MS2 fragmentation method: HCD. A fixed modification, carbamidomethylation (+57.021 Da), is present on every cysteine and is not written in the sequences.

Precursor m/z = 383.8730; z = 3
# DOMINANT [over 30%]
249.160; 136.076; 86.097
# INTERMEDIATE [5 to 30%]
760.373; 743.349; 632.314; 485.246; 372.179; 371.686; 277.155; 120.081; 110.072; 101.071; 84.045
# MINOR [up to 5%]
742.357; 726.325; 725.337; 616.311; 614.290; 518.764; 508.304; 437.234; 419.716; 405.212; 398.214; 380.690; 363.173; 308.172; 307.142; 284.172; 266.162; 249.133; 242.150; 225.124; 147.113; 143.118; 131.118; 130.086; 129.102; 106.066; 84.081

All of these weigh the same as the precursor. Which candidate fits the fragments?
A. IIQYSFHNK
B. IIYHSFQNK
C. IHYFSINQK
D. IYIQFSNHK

D. Counting the matched b and y ions gives 4 for A, 4 for B, 2 for C and 10 for D.

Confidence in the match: 99%
Peak identities: 147.113 = y1; 284.172 = y2; 398.214 = y3; 485.246 = y4; 632.314 = y5; 760.373 = y6; 380.690 = y6^2; 437.234 = y7^2; 518.764 = y8^2; 277.155 = b2; 129.102 = y1-H2O; 130.086 = y1-NH3; 266.162 = y2-H2O; 742.357 = y6-H2O; 743.349 = y6-NH3; 371.686 = y6-H2O^2; 372.179 = y6-NH3^2; 249.160 = a2; 242.150 = internal IQ; 405.212 = internal YIQ; 84.045 = Q-NH3 immonium; 84.081 = K-NH3 immonium; 86.097 = L/I immonium; 101.071 = Q immonium; 110.072 = H immonium; 120.081 = F immonium; 136.076 = Y immonium